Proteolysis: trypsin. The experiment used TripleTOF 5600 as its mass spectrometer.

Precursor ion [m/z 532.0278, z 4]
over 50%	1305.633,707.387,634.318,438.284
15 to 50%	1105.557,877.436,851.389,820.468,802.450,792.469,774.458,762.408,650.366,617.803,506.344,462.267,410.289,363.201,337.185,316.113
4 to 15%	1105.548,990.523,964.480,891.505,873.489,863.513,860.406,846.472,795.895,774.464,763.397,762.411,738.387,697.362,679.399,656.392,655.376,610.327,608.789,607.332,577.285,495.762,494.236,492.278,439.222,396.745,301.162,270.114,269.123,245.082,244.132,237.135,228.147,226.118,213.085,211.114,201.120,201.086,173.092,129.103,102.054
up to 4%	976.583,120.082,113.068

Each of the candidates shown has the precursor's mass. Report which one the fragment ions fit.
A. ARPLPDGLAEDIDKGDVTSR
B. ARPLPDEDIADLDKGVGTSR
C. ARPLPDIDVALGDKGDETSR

The peptide is ARPLPDGLAEDIDKGDVTSR (A). b and y ion matches: 19 for A, 5 for B and 5 for C.

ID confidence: 99%
Peak annotations:
* 363.201 = y(3)+
* 462.267 = y(4)+
* 577.285 = y(5)+
* 634.318 = y(6)+
* 762.411 = y(7)+
* 877.436 = y(8)+
* 439.222 = y(8)++
* 990.523 = y(9)+
* 495.762 = y(9)++
* 1105.548 = y(10)+
* 617.803 = y(11)++
* 1305.633 = y(12)+
* 795.895 = y(15)++
* 228.147 = b(2)+
* 438.284 = b(4)+
* 650.366 = b(6)+
* 707.387 = b(7)+
* 820.468 = b(8)+
* 891.505 = b(9)+
* 860.406 = y(8)-NH3+
* 608.789 = y(11)-H2O++
* 802.450 = b(8)-H2O+
* 873.489 = b(9)-H2O+
* 410.289 = a(4)+
* 792.469 = a(8)+
* 863.513 = a(9)+
* 173.092 = int AE-CO
* 201.086 = int AE
* 213.085 = int PD
* 244.132 = int DK
* 316.113 = int AED
* 102.054 = immonium E